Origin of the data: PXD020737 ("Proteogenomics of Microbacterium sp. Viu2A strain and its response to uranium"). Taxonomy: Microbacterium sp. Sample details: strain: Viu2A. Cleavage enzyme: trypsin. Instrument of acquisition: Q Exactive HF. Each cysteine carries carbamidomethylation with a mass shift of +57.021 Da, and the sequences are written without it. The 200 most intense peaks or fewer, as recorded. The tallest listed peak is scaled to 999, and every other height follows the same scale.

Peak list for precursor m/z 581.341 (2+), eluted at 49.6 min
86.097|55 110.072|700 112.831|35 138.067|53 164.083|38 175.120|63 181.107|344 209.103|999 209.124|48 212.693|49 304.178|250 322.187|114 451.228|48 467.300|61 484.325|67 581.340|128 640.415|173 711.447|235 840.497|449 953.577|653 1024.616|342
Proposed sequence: HAIEAGVPVLR (very high)
PTMs: none
Matched intensity: 95%
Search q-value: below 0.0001
Fragment matches: 86.10 imm(L/I), 110.07 imm(H), 175.12 y1, 181.11 a2, 209.10 b2, 304.18 b3-H2O, 322.19 b3, 451.23 b4, 467.30 y4-NH3, 484.33 y4, 581.34 prec^2, 640.42 y6, 711.45 y7, 840.50 y8, 953.58 y9, 1024.62 y10